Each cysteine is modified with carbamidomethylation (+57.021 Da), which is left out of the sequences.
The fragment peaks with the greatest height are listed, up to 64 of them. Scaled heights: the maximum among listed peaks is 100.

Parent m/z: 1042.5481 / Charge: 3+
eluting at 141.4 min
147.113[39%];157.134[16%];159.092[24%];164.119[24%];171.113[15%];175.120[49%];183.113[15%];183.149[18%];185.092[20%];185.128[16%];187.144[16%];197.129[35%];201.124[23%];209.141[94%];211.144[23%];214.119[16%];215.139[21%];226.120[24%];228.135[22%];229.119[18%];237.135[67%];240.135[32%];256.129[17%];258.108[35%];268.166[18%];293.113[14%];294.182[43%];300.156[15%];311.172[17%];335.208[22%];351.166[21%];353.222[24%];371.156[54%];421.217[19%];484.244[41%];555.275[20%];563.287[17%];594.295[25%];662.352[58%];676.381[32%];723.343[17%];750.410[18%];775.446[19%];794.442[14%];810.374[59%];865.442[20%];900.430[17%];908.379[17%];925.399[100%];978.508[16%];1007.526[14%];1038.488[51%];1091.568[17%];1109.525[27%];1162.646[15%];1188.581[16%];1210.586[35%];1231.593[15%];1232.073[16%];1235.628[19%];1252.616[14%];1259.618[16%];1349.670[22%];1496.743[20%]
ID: (pyro)-QKLEAQLTENNIVKEELALLDGSNVVFK (fairly confident, 90%)
Mass error: -13.8 ppm | Cleavages seen: 10 of 27 | Residues whose order the peaks leave open: Q1-K2, E4-L7, T8-N11, I12-L17, A18-L20, G22-V25
Labelled peaks:
147.113[39%] = y1;157.134[16%] = n/a;159.092[24%] = n/a;164.119[24%] = n/a;171.113[15%] = n/a;175.120[49%] = n/a;183.113[15%] = n/a;183.149[18%] = n/a;185.092[20%] = n/a;185.128[16%] = n/a;187.144[16%] = n/a;197.129[35%] = y3^2;201.124[23%] = n/a;209.141[94%] = n/a;211.144[23%] = n/a;214.119[16%] = n/a;215.139[21%] = n/a;226.120[24%] = n/a;228.135[22%] = n/a;229.119[18%] = n/a;237.135[67%] = n/a;240.135[32%] = b2;256.129[17%] = n/a;258.108[35%] = n/a;268.166[18%] = n/a;293.113[14%] = n/a;294.182[43%] = y2;300.156[15%] = n/a;311.172[17%] = n/a;335.208[22%] = b3-H2O;351.166[21%] = n/a;353.222[24%] = b3;371.156[54%] = n/a;421.217[19%] = n/a;484.244[41%] = n/a;555.275[20%] = n/a;563.287[17%] = n/a;594.295[25%] = n/a;662.352[58%] = n/a;676.381[32%] = n/a;723.343[17%] = n/a;750.410[18%] = y7;775.446[19%] = n/a;794.442[14%] = b7;810.374[59%] = n/a;865.442[20%] = y8;900.430[17%] = n/a;908.379[17%] = n/a;925.399[100%] = n/a;978.508[16%] = n/a;1007.526[14%] = n/a;1038.488[51%] = n/a;1091.568[17%] = n/a;1109.525[27%] = n/a;1162.646[15%] = y11;1188.581[16%] = n/a;1210.586[35%] = n/a;1231.593[15%] = n/a;1232.073[16%] = n/a;1235.628[19%] = n/a;1252.616[14%] = b11;1259.618[16%] = n/a;1349.670[22%] = n/a;1496.743[20%] = n/a

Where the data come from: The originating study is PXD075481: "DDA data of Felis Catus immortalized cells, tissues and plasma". Origin (species): Felis catus. Recorded for this sample: material: brain tissue; health: healthy. The sample was digested using trypsin. The mass spectrometer used was Q Exactive HF, with HCD as the fragmentation method.